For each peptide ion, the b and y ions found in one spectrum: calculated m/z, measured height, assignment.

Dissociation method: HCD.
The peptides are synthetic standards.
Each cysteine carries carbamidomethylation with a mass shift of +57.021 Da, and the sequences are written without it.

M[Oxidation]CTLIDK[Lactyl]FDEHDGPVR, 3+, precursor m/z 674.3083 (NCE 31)
175.119	484 = y1
340.677	120 = y6^2
428.262	745 = y4
536.246	346 = y9^2
543.289	985 = y5
636.304	468 = y10^2
680.347	313 = y6
693.818	854 = y11^2
750.360	999 = y12^2
809.390	258 = y7
857.426	549 = y14^2
924.417	224 = y8
1071.485	231 = y9
1386.628	207 = y11
1499.713	41 = y12
1612.797	36 = y13

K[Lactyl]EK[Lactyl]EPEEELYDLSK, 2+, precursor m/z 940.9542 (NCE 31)
147.113	154 = y1
234.145	173 = y2
330.166	669 = b2
347.229	166 = y3
462.256	200 = y4
507.735	14 = b7^2
530.282	812 = b3
563.269	24 = y9^2
611.796	49 = y10^2
625.319	179 = y5
659.325	230 = b4
676.317	7 = y11^2
738.403	155 = y6
776.375	34 = y12^2
867.446	43 = y7
996.488	58 = y8
1014.463	21 = b7
1125.531	61 = y9
1222.584	999 = y10
1351.626	167 = y11
1551.742	130 = y12
1680.785	21 = y13

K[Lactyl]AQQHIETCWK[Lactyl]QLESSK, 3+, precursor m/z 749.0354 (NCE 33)
147.113	261 = y1
234.145	280 = y2
272.160	320 = b2
321.177	766 = y3
333.172	309 = b5^2
389.714	86 = b6^2
400.219	177 = b3
446.243	67 = y7^2
450.219	483 = y4
454.235	293 = b7^2
504.759	140 = b8^2
528.278	136 = b4
539.282	105 = y8^2
563.304	558 = y5
665.337	566 = b5
691.362	803 = y6
777.872	345 = b11^2
778.421	364 = b6
891.478	999 = y7
907.463	462 = b7
1008.511	331 = b8
1077.557	655 = y8

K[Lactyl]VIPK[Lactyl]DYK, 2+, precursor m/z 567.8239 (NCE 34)
147.113	272 = y1
300.192	592 = b2
310.176	137 = y2
413.276	114 = b3
425.203	107 = y3
625.319	73 = y4
722.372	999 = y5
825.472	154 = b6
835.456	526 = y6
934.524	71 = y7

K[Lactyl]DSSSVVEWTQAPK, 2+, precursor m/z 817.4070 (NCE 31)
147.113	205 = y1
244.166	912 = y2
315.203	308 = y3
316.150	999 = b2
403.182	710 = b3
443.261	166 = y4
490.214	117 = b4
529.287	44 = y9^2
544.309	492 = y5
577.246	43 = b5
676.315	66 = b6
717.349	9 = y13^2
730.388	334 = y6
775.383	69 = b7
859.431	415 = y7
904.426	32 = b8
958.499	834 = y8
1057.568	205 = y9
1090.505	18 = b9
1144.600	167 = y10
1231.632	231 = y11
1318.664	376 = y12
1433.691	82 = y13
1487.701	15 = b13

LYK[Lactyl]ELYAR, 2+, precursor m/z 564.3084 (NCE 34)
175.119	361 = y1
246.156	78 = y2
277.155	98 = b2
409.219	155 = y3
426.235	74 = y6^2
477.271	84 = b3
507.766	62 = y7^2
522.303	308 = y4
606.313	29 = b4
651.346	684 = y5
851.462	999 = y6
1014.525	274 = y7

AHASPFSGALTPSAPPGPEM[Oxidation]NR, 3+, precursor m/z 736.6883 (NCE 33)
175.119	144 = y1
209.103	133 = b2
280.140	52 = b3
289.162	22 = y2
331.650	14 = y5^2
367.172	82 = b4
378.177	55 = b8^2
408.687	220 = y7^2
413.696	66 = b9^2
457.213	999 = y8^2
464.225	21 = b5
470.238	18 = b10^2
520.762	85 = b11^2
584.774	65 = y11^2
611.294	39 = b6
662.293	40 = y5
698.326	31 = b7
719.314	75 = y6
727.359	26 = y14^2
755.347	121 = b8
816.367	323 = y7
822.412	18 = b18^2
826.384	422 = b9
913.420	568 = y8
921.446	27 = y18^2
939.468	245 = b10
984.457	36 = y9
1040.516	224 = b11
1071.489	73 = y10
1168.542	260 = y11
1224.601	23 = b13
1269.589	33 = y12
1295.638	75 = b14

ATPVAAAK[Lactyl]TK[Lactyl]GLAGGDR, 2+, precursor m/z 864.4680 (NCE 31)
173.092	106 = b2
175.119	558 = y1
270.145	171 = b3
290.146	52 = y2
347.167	145 = y3
369.213	195 = b4
404.189	235 = y4
440.250	158 = b5
475.226	536 = y5
511.287	54 = b6
542.306	10 = b10^2
573.809	113 = y10^2
582.325	162 = b7
588.310	129 = y6
609.328	81 = y11^2
644.846	78 = y12^2
645.331	612 = y7
680.365	56 = y13^2
778.426	213 = y15^2
782.441	48 = b8
845.448	548 = y8
883.488	23 = b9
946.495	999 = y9
1083.604	54 = b10
1146.611	730 = y10
1217.648	993 = y11
1288.686	854 = y12
1359.723	602 = y13
1458.791	62 = y14
1555.844	123 = y15

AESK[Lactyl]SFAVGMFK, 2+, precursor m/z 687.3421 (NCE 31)
147.113	214 = y1
201.087	632 = b2
294.181	361 = y2
400.212	28 = y7^2
425.222	105 = y3
446.724	14 = b8^2
482.243	556 = y4
488.235	47 = b4
543.786	22 = y9^2
575.267	71 = b5
581.312	270 = y5
587.302	52 = y10^2
651.824	12 = y11^2
652.349	359 = y6
722.336	41 = b6
799.417	398 = y7
886.449	999 = y8
892.441	14 = b8
949.463	21 = b9
1086.565	122 = y9
1173.597	368 = y10
1302.640	5 = y11